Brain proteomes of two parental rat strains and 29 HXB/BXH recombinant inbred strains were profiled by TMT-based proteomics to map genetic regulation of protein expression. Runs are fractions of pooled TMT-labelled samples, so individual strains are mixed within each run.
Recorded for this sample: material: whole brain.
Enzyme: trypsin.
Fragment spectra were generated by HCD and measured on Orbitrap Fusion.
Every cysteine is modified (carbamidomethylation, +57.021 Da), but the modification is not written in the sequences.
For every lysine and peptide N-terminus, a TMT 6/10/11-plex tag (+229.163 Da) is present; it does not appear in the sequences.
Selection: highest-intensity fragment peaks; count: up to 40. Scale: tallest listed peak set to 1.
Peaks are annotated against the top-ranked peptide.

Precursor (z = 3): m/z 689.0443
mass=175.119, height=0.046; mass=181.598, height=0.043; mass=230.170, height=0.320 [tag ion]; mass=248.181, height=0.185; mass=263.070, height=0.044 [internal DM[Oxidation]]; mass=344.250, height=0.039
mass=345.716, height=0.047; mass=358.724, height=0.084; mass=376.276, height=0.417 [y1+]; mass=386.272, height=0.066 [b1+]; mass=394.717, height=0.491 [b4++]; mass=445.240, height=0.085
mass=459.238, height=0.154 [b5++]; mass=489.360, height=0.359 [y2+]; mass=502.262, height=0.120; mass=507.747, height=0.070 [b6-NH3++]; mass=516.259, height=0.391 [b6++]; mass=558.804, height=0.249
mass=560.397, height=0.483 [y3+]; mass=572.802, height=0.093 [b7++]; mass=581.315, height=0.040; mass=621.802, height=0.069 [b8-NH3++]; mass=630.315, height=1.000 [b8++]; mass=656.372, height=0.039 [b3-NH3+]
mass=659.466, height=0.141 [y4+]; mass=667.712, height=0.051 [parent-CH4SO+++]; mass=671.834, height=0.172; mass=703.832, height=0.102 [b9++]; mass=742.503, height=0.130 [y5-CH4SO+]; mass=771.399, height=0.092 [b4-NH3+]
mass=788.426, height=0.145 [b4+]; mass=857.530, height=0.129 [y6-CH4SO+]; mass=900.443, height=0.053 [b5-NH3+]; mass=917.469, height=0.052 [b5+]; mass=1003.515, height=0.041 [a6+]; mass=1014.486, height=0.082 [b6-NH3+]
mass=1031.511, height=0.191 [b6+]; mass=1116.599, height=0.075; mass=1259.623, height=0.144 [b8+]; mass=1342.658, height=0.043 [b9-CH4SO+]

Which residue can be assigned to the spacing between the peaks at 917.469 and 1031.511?
A difference of 114.042 is observed; it matches asparagine (N), residue mass 114.043.

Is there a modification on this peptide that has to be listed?
Yes. What should be reported: oxidation on M9.

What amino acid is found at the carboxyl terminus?
Lysine, i.e. K.

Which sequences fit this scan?
RWTDENIDM[Oxidation]VALK - confident, 99%

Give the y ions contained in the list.
y1, y2, y3 and y4.